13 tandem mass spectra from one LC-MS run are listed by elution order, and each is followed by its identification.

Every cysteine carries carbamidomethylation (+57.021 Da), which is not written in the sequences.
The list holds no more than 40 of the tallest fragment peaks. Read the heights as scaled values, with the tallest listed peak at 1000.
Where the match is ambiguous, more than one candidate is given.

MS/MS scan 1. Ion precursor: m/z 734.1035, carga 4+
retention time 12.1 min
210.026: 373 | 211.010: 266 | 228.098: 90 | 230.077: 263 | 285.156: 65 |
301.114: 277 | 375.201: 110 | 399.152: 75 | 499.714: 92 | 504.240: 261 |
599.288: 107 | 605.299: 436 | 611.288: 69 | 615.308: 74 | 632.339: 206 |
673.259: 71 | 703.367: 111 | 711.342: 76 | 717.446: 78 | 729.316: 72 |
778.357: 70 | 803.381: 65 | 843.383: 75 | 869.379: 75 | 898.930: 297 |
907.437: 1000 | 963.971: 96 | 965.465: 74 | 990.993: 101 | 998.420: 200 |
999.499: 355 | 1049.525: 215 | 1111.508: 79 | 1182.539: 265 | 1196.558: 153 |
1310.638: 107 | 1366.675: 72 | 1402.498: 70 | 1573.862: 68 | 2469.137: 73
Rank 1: GASTGYDNAVALPAGGRGDEEELAKENNK (prob. 90%)
Chemical formula: C121H193N37O48; Calculated monoisotopic mass: 2932.3799 Da
Peak assignments: int. DN = 230.077, int. NAV = 285.156, int. DNA = 301.114, y3 = 375.201, y4 = 504.240, y17 3+ = 605.299, y5-NH3 = 615.308, y5 = 632.339, y6 = 703.367, y17-NH3 2+ = 898.930, y17 2+ = 907.437, y18 2+ = 963.971, y19-NH3 2+ = 990.993, y19 2+ = 999.499

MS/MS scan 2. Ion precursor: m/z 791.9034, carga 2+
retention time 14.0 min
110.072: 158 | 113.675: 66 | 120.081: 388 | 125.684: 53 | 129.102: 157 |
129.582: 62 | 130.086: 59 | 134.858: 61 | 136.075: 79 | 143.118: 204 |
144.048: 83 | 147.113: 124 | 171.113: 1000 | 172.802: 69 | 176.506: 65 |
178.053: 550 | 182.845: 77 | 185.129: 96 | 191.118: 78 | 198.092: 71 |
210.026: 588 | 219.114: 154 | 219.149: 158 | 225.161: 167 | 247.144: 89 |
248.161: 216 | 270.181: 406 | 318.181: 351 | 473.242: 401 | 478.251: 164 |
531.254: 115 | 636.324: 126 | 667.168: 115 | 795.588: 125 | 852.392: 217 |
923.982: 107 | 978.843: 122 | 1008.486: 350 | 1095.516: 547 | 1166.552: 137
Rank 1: VAVFASGVDTSATETK (prob. 99%)
Chemical formula: C68H111N17O26; Calculated monoisotopic mass: 1581.7886 Da; Protein match: CCT-theta (LOC100793494, I1JD52)
Peak assignments: imm. F = 120.081, y1-H2O = 129.102, y1-NH3 = 130.086, a2 = 143.118, y1 = 147.113, b2 = 171.113, int. FA-CO = 191.118, int. FA = 219.114, int. VF-CO = 219.149, int. VF = 247.144, y2 = 248.161, b3 = 270.181, int. AVF = 318.181, y4 = 478.251, y6 = 636.324, y8 = 852.392, y10 = 1008.486, y11 = 1095.516, y12 = 1166.552

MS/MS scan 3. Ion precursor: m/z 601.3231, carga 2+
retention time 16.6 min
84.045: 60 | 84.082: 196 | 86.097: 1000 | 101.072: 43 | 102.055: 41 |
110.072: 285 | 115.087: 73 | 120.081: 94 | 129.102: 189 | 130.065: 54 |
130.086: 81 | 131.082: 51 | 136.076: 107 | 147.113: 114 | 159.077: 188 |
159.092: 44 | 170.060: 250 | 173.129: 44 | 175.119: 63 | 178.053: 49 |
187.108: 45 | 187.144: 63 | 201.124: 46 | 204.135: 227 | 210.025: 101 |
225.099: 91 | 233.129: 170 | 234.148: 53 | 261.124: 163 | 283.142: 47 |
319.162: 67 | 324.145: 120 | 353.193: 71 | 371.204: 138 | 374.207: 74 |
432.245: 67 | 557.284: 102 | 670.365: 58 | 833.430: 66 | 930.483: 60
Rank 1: TGLPYIWHSK (prob. 99%)
Chemical formula: C58H84N14O14; Calculated monoisotopic mass: 1200.6291 Da
Peak assignments: imm. K-NH3 = 84.082, imm. L/I = 86.097, imm. H = 110.072, y1-H2O = 129.102, y1-NH3 = 130.086, a2 = 131.082, imm. Y = 136.076, y1 = 147.113, b2 = 159.077, imm. W = 159.092, int. HS = 225.099, int. PY-CO = 233.129, y2 = 234.148, int. PY = 261.124, int. WH = 324.145, y3-H2O = 353.193, y3 = 371.204, int. LPY = 374.207, y4 = 557.284, y5 = 670.365, y6 = 833.430, y7 = 930.483

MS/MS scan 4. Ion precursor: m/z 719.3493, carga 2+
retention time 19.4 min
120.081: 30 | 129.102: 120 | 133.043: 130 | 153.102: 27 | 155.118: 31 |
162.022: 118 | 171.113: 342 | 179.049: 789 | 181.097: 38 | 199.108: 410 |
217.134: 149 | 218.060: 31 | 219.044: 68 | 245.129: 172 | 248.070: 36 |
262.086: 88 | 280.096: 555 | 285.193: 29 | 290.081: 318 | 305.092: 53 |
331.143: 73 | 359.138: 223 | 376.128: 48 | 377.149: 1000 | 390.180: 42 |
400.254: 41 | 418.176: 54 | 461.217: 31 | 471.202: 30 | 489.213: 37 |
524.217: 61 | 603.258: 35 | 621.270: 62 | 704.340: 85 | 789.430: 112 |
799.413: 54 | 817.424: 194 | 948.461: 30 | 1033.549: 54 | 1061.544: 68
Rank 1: KTVASCGIPFPTC (prob. 99%)
Chemical formula: C62H100N16O19S2; Calculated monoisotopic mass: 1436.6792 Da; Protein match: Bifunctional inhibitor/plant lipid transfer protein/seed storage helical domain-containing protein (LOC100306409, C6SZ93)
Peak assignments: imm. F = 120.081, imm. C(cam) = 133.043, int. VA = 171.113, y1 = 179.049, int. PT-H2O = 181.097, int. PT = 199.108, int. PF-CO = 217.134, int. CG = 218.060, int. PF = 245.129, int. SC = 248.070, y2-H2O = 262.086, y2 = 280.096, int. SCG = 305.092, int. CGI = 331.143, y3-H2O = 359.138, int. ASCG = 376.128, y3 = 377.149, b4 = 400.254, int. VASC = 418.176, y4 = 524.217, y5-H2O = 603.258, y5 = 621.270, b7 = 704.340, a8 = 789.430, b8-H2O = 799.413, b8 = 817.424, a10 = 1033.549, b10 = 1061.544

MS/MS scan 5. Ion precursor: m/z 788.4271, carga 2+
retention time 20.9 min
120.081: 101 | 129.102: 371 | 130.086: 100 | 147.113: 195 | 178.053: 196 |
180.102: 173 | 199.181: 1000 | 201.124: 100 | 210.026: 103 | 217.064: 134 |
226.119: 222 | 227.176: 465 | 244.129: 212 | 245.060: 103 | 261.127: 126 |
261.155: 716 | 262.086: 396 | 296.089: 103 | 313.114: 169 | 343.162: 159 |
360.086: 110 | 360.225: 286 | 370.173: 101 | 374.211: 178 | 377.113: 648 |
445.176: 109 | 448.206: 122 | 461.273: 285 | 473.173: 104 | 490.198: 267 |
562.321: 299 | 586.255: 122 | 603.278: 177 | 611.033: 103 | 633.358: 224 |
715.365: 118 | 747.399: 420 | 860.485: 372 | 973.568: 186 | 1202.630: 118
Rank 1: LIM[+15.9949]NDLLNATTVNK (prob. 99%)
Chemical formula: C67H118N18O23S; Calculated monoisotopic mass: 1574.8338 Da
Peak assignments: y1-H2O = 129.102, y1-NH3 = 130.086, y1 = 147.113, a2 = 199.181, int. TV = 201.124, b2 = 227.176, y2-NH3 = 244.129, int. IM[+15.9949] = 261.127, y2 = 261.155, int. M[+15.9949]N = 262.086, int. NDL = 343.162, y3 = 360.225, b3 = 374.211, int. M[+15.9949]ND = 377.113, y4 = 461.273, int. IM[+15.9949]ND = 490.198, y5 = 562.321, b5-NH3 = 586.255, b5 = 603.278, y6 = 633.358, y7 = 747.399, y8 = 860.485, y9 = 973.568, y11 = 1202.630

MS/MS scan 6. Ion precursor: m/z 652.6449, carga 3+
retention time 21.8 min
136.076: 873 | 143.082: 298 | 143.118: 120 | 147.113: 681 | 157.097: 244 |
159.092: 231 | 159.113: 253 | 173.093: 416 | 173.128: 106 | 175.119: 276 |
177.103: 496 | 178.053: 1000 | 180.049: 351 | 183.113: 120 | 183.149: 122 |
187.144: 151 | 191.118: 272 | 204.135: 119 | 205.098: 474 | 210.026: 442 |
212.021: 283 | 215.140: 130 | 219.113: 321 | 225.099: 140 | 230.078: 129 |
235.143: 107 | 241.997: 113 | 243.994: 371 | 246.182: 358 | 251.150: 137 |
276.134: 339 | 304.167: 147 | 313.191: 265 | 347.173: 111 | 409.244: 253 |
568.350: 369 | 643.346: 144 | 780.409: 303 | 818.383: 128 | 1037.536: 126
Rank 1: VGFAAEDNDGSLHSFYVK (prob. 90%)
Chemical formula: C88H126N22O29; Calculated monoisotopic mass: 1954.9061 Da
Peak assignments: imm. Y = 136.076, y1 = 147.113, b2 = 157.097, y2 = 246.182, int. GFA = 276.134, b3 = 304.167, int. GFAA = 347.173, y3 = 409.244, y5 = 643.346, y6 = 780.409, y9 = 1037.536

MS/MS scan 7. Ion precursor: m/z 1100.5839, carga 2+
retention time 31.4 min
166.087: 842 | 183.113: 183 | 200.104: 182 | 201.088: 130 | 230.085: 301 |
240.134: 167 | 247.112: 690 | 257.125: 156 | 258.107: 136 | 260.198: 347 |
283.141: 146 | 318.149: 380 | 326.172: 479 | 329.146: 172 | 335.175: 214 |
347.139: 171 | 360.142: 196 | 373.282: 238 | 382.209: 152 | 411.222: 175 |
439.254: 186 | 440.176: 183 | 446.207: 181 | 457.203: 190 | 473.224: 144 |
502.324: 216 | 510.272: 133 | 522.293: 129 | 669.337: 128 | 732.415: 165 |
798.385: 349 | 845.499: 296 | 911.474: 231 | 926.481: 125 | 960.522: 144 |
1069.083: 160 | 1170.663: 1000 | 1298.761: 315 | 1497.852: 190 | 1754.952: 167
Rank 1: VM[+15.9949]AQGAEAQKPLDLTEELLK (prob. 99%)
Chemical formula: C95H162N24O33S; Calculated monoisotopic mass: 2199.1457 Da
Peak assignments: b2-CH4SO = 183.113, int. AQ = 200.104, int. AE = 201.088, b2 = 247.112, int. AQG = 257.125, int. GAE = 258.107, y2 = 260.198, b3 = 318.149, int. PLD = 326.172, int. EAQ = 329.146, int. M[+15.9949]AQ = 347.139, int. TEE = 360.142, y3 = 373.282, b4-CH4SO = 382.209, int. PLDL = 439.254, b4 = 446.207, int. LTEE = 473.224, y4 = 502.324, b6-CH4SO = 510.272, b13-H2O 2+ = 669.337, y6 = 732.415, y7 = 845.499, y8 = 960.522, y10 = 1170.663, y11 = 1298.761, y13 = 1497.852, y16 = 1754.952

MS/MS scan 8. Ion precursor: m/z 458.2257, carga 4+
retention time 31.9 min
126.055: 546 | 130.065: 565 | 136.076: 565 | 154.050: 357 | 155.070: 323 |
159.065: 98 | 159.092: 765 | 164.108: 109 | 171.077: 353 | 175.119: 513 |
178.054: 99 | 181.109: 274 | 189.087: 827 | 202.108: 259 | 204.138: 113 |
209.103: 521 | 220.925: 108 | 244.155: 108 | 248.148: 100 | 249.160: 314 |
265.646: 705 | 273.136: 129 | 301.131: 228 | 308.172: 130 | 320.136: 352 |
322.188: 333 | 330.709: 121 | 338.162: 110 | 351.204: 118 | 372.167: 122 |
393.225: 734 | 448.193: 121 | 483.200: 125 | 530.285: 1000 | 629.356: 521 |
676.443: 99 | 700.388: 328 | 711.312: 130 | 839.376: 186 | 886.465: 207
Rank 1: SEQAHYLDWAVHAFR (prob. 99%)
Chemical formula: C84H116N24O23; Calculated monoisotopic mass: 1828.8645 Da
Peak assignments: imm. Y = 136.076, imm. W = 159.092, y1 = 175.119, int. AH-CO = 181.109, a2 = 189.087, int. AH = 209.103, y4 2+ = 265.646, int. HY-CO = 273.136, int. HY = 301.131, int. AVH = 308.172, y2 = 322.188, int. AHY = 372.167, y3 = 393.225, y4 = 530.285, y5 = 629.356, y6 = 700.388, y7 = 886.465

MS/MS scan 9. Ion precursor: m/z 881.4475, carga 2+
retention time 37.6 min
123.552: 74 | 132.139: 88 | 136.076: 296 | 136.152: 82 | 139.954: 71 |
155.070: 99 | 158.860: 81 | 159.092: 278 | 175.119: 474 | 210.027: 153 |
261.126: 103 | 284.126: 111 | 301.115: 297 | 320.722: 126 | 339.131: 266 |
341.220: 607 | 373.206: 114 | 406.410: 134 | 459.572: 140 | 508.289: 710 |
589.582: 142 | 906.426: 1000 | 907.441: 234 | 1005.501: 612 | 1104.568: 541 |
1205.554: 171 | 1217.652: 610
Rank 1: QGDMLLVVPEGDYAVR (prob. 90%)
Chemical formula: C77H124N20O25S; Calculated monoisotopic mass: 1760.8767 Da
Peak assignments: imm. Y = 136.076, y1 = 175.119, int. PEG = 284.126, b3 = 301.115, y4 = 508.289, y8 = 906.426, y9 = 1005.501, y10 = 1104.568, y11 = 1217.652

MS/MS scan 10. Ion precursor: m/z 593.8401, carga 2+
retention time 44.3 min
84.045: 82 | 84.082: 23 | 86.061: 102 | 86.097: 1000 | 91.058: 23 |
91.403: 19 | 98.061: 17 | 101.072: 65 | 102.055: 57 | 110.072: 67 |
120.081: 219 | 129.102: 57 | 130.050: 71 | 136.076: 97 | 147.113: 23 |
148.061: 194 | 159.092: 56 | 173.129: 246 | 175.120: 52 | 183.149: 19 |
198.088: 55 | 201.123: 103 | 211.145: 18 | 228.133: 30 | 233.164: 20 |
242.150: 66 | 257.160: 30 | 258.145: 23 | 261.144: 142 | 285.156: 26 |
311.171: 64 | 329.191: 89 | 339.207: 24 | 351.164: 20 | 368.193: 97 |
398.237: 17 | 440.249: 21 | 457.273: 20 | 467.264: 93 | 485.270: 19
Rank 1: TVGAGVIQSIIE (prob. 90%)
Chemical formula: C52H91N13O18; Calculated monoisotopic mass: 1185.6605 Da
Peak assignments: imm. E-H2O = 84.045, imm. L/I = 86.097, imm. Q = 101.072, imm. E = 102.055, y1-H2O = 130.050, y1 = 148.061, a2 = 173.129, b2 = 201.123, int. VGA = 228.133, int. IQ = 242.150, b3 = 258.145, y2 = 261.144, int. VGAG = 285.156, b4-H2O = 311.171, b5-H2O = 368.193, int. GVIQ = 398.237, a6 = 457.273, b6-H2O = 467.264, b6 = 485.270

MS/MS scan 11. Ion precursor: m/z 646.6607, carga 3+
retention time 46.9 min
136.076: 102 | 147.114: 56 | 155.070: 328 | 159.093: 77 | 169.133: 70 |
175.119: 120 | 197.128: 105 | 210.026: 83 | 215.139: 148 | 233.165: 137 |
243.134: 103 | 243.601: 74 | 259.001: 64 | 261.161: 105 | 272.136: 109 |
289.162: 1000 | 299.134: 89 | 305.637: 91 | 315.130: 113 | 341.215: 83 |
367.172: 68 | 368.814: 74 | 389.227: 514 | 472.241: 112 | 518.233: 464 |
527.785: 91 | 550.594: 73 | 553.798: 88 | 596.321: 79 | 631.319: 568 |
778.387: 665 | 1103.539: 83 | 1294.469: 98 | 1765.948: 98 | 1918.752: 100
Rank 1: ELFDKDLDAIFINDNR (prob. 90%)
Chemical formula: C86H132N22O29; Calculated monoisotopic mass: 1936.9531 Da
Peak assignments: y1 = 175.119, a2 = 215.139, int. LF-CO = 233.165, b2 = 243.134, int. LF = 261.161, y2-NH3 = 272.136, y2 = 289.162, int. DKDL = 472.241, y4 = 518.233, y5 = 631.319, y6 = 778.387

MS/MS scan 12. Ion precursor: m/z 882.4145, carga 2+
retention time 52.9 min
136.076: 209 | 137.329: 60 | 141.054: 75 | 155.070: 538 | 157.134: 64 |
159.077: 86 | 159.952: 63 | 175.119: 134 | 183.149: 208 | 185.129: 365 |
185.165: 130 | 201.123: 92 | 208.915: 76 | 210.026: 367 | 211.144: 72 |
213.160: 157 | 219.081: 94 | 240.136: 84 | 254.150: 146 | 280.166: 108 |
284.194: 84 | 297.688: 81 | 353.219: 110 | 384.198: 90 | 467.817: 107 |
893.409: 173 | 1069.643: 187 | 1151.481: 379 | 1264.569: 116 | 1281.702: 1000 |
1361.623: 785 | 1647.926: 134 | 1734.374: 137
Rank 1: LAMSPIEEMEEEISR (prob. 90%)
Chemical formula: C73H122N18O28S2; Calculated monoisotopic mass: 1762.8117 Da; Protein match: Ketose-bisphosphate aldolase class-II family protein (LOC100779987, K7L0V1)
Peak assignments: a2 = 157.134, y1 = 175.119, b2 = 185.129, y7 = 893.409, y9 = 1151.481, y10 = 1264.569, y11 = 1361.623

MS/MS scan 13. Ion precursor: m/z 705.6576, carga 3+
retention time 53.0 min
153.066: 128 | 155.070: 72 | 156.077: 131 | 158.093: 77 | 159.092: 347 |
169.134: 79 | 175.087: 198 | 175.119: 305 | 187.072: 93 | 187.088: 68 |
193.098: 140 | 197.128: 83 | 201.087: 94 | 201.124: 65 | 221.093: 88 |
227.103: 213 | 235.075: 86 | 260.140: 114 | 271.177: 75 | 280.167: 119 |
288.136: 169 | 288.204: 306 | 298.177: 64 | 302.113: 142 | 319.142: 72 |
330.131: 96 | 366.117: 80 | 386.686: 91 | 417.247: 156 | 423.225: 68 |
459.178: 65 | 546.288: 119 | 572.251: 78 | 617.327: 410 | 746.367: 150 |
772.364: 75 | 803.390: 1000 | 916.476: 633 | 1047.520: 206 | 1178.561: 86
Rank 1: WTNSTISM[+15.9949]MMLGEAEEIR (prob. 90%); else WTNSTISMM[+15.9949]MLGEAEEIR (prob. 10%)
The fragments leave the site open.
Chemical formula: C88H143N23O31S3; Calculated monoisotopic mass: 2113.9482 Da
Peak assignments, assuming the first: y1-NH3 = 158.093, imm. W = 159.092, y1 = 175.119, int. GE = 187.072, int. EA = 201.087, int. IS = 201.124, int. SM[+15.9949] = 235.075, a2 = 260.140, y2-NH3 = 271.177, b2 = 288.136, y2 = 288.204, int. EAE = 330.131, int. SM[+15.9949]M = 366.117, y3 = 417.247, y4 = 546.288, b5-H2O = 572.251, y5 = 617.327, y6 = 746.367, b7-H2O = 772.364, y7 = 803.390, y8 = 916.476, y9 = 1047.520, y10 = 1178.561

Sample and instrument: Taxonomy: Glycine max. The study looks for proteins that associate with soybean isoflavone synthase 2 (GmIFS2) in stems infected with Sclerotinia sclerotiorum, to characterise the isoflavonoid metabolon linked to glyceollin biosynthesis. GmIFS2-YFP transgenic plants were pulled down with anti-GFP beads and compared with wild-type extracts spiked with recombinant YFP, with three biological replicates per group. Recorded for this sample: strain: Williams 82; material: stem; genotype: GmIFS2-YFP transgenic; treatment: Sclerotinia sclerotiorum infection; extract: anti-GFP co-immunoprecipitation. Protein cleavage by trypsin. Which instrument? Q Exactive.